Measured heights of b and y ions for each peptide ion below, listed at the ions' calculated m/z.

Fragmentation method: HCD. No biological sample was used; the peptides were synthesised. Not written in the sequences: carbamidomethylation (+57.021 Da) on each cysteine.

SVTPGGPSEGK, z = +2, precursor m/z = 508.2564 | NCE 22
(187.108 33) b(2)+
(204.134 2) y(2)+
(288.155 49) b(3)+
(364.682 48) y(8)++
(415.206 100) y(9)++
(499.251 39) b(6)+
(574.283 1) y(6)+
(631.305 4) y(7)+
(728.357 77) y(8)+
(829.405 24) y(9)+

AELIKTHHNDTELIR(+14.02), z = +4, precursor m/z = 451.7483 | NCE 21
(189.135 13) y(1)+
(201.087 33) b(2)+
(208.155 17) y(3)++
(302.219 57) y(2)+
(314.171 5) b(3)+
(323.200 3) y(5)++
(387.200 15) b(10)+++
(415.303 84) y(3)+
(420.883 17) b(11)+++
(427.255 1) b(4)+
(437.735 1) y(7)++
(459.913 3) y(11)+++
(463.897 29) b(12)+++
(497.607 14) y(12)+++
(501.591 2) b(13)+++
(506.265 1) y(8)++
(522.783 3) b(9)++
(535.302 100) y(13)+++
(544.345 31) y(4)+
(574.794 3) y(9)++
(578.316 23) y(14)+++
(580.296 27) b(10)++
(625.318 4) y(10)++
(630.820 37) b(11)++
(645.393 8) y(5)+
(689.365 11) y(11)++
(695.341 65) b(12)++
(751.884 4) b(13)++
(760.420 1) y(6)+
(874.463 1) y(7)+

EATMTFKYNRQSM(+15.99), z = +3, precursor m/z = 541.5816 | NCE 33
(166.053 27) y(1)+
(201.087 15) b(2)+
(253.085 9) y(2)+
(302.135 3) b(3)+
(407.679 1) y(6)++
(471.727 42) y(7)++
(537.245 10) y(4)+
(545.261 42) y(8)++
(595.785 100) y(9)++
(621.800 1) b(10)++
(651.288 23) y(5)+
(661.305 37) y(10)++
(711.829 31) y(11)++
(747.347 6) y(12)++
(809.386 1) b(7)+
(814.351 51) y(6)+
(942.446 18) y(7)+
(1089.515 6) y(8)+
(1190.562 4) y(9)+

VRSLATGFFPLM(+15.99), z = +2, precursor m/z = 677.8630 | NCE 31
(166.053 37) y(1)+
(279.137 14) y(2)+
(376.190 100) y(3)+
(416.737 3) b(8)++
(456.293 4) b(4)+
(490.272 2) b(9)++
(523.258 10) y(4)+
(527.330 5) b(5)+
(538.798 2) b(10)++
(628.378 3) b(6)+
(685.399 5) b(7)+
(832.468 24) b(8)+
(979.536 95) b(9)+
(1189.673 17) b(11)+